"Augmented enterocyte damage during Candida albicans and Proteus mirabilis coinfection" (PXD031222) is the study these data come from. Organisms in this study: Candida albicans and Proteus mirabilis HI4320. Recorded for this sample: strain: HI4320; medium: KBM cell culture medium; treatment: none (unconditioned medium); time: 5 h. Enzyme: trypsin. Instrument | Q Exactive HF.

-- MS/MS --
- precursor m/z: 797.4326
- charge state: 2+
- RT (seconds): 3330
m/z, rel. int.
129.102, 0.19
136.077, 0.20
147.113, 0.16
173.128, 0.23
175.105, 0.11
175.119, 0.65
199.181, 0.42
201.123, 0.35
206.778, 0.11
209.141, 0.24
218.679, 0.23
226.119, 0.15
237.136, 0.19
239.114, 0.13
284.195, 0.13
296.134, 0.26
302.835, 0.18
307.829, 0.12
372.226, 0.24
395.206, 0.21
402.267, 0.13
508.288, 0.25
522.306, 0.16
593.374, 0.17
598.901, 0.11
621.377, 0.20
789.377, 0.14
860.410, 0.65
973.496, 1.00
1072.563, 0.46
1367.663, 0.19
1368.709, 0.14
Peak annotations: y1+ = 175.12, y6+ = 789.38, y7+ = 860.41, y8+ = 973.50, y9+ = 1072.56, b3+ = 284.20, b5+ = 522.31, b6+ = 621.38, a2+ = 199.18, a6+ = 593.37, int HV-CO = 209.14, int HV = 237.14, int TH = 239.11, int GTH = 296.13, int GTHV = 395.21
Likeliest peptide: LIGTHVIAQEELDR, 90%
PTMs: none | Monoisotopic mass: 1592.8522 Da | Error: -1.0 ppm | Explained intensity: 62% | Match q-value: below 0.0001 | From protein: Macrolide-specific efflux protein (macA, B4EV79) | Position in protein: 135-148 | Protein's organism: Proteus mirabilis | Precursor neutral mass: 1592.851 Da | Stretches of unproven order: L1-G3, T4-H5, Q9-D13